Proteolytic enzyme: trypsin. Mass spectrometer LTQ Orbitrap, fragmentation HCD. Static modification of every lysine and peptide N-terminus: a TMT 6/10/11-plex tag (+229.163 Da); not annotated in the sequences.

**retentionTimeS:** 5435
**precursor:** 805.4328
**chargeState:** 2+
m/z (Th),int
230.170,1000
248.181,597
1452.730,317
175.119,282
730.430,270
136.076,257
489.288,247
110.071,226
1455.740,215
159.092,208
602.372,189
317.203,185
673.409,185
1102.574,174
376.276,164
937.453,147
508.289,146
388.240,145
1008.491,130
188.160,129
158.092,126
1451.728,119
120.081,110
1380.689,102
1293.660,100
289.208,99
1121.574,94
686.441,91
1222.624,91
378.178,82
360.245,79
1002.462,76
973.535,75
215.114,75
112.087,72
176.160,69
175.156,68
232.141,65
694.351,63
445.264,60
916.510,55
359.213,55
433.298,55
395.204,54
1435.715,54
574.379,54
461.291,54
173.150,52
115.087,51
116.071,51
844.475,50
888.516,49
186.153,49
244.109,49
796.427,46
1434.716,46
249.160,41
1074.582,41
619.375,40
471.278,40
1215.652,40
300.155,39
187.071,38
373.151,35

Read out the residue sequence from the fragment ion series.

Precursor m/z = 805.4328, charge = 2+, neutral mass = 1608.851 Da.

y-ion ladder, read starting at the C-terminus, from H2O plus a proton (19.018):
y1 175.119: +156.101 = R
y2 232.141: +57.022 = G
y3 395.204: +163.063 = Y
y4 508.289: +113.085 = L/I
y? 694.351: +186.062 = a gap, perhaps W, or A + D, or E + G
y? 937.453: +243.102 = a gap, perhaps D + Q, or E + N, or G + W
y? 1008.491: +71.038 = A
y? 1121.574: +113.083 = L/I
y? 1222.624: +101.050 = T
y? 1293.660: +71.036 = A
Mass difference, last y ion to MH+: 316.20 = S with the terminal +229.16

Reading from the N-terminal end, the b series starts at a proton (1.007):
b1 317.203: +316.196 = S with the terminal +229.16
b2 388.240: +71.037 = A
b3 489.288: +101.048 = T
b4 602.372: +113.084 = L/I
b5 673.409: +71.037 = A
b6 730.430: +57.021 = G
b7 916.510: +186.080 = W
b8 973.535: +57.025 = G
b9 1102.574: +129.039 = E
b10 1215.652: +113.078 = L/I
Subtracting water and the last b ion from MH+: 376.20 = an open gap

SATLAGWGELYGR is the matched peptide, and its calculated mass is 1608.846 Da. The masses do not tell L from I, so that choice is not read from the ladders.

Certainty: 0.99
Peak identities:
y1 +R 175.119
y2 +G 232.141
y3 +Y 395.204
y4 +L 508.289
y6 +GE 694.351
y8 +GW 937.453
y9 +A 1008.491
y10 +L 1121.574
y11 +T 1222.624
y12 +A 1293.660
b1 +S 317.203
b2 +A 388.240
b3 +T 489.288
b4 +L 602.372
b5 +A 673.409
b6 +G 730.430
b7 +W 916.510
b8 +G 973.535
b9 +E 1102.574
b10 +L 1215.652
y1-NH3 158.092
y2-NH3 215.114
y3-NH3 378.178
b3-H2O 471.278
a1 289.208
a2 360.245
a3 461.291
a4 574.379
a7 888.516
a9 1074.582
prec-H2O++ 796.427
int GE 187.071
int GW 244.109
int GEL 300.155
int WGE 373.151
R-NH3 immonium 112.087
Y immonium 136.076
W immonium 159.092
tag ion 230.170